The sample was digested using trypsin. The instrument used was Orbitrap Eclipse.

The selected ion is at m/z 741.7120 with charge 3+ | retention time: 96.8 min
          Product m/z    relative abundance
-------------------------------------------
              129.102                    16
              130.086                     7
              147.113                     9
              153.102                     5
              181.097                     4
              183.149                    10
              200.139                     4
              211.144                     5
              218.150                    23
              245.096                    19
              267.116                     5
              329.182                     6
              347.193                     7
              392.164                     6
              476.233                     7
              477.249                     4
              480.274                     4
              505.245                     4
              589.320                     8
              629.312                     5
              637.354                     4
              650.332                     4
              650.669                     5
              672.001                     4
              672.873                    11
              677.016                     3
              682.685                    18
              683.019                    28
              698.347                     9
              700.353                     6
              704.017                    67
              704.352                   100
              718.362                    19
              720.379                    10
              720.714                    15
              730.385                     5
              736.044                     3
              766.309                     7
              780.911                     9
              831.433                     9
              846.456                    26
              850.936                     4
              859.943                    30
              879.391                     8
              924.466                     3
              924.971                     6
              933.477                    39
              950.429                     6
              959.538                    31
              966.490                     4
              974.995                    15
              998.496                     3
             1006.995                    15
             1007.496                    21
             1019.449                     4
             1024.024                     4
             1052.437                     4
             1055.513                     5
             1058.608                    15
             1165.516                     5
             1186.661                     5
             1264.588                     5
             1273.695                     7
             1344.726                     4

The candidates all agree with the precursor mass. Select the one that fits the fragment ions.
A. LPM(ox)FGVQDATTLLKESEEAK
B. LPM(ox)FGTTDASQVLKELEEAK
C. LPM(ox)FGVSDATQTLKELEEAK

Candidate B: LPM(ox)FGTTDASQVLKELEEAK. The b and y ions that match come to 11 for A, 28 for B and 17 for C.

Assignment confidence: 99%
Fragment annotation: 147.11 = y1+, 218.15 = y2+, 347.19 = y3+, 476.23 = y4+, 589.32 = y5+, 718.36 = y6+, 846.46 = y7+, 959.54 = y8+, 480.27 = y8++, 1058.61 = y9+, 1186.66 = y10+, 1273.70 = y11+, 637.35 = y11++, 1344.73 = y12+, 672.87 = y12++, 730.39 = y13++, 780.91 = y14++, 831.43 = y15++, 859.94 = y16++, 933.48 = y17++, 1007.00 = y18++, 1055.51 = y19++, 704.02 = y19+++, 211.14 = b2+, 505.25 = b4+, 879.39 = b8+, 950.43 = b9+, 1165.52 = b11+, 1264.59 = b12+, 129.10 = y1-H2O+, 130.09 = y1-NH3+, 200.14 = y2-H2O+, 329.18 = y3-H2O+, 700.35 = y6-H2O+, 850.94 = y16-H2O++, 924.47 = y17-H2O++, 924.97 = y17-NH3++, 975.00 = y18-CH4SO++, 1019.45 = b10-H2O+, 183.15 = a2+, 720.38 = precursor-CH4SO+++, 245.10 = int. PM(ox), 392.16 = int. PM(ox)F, 704.35 = y19+++ M+1, 720.71 = precursor-CH4SO+++ M+1, 1007.50 = y18++ M+1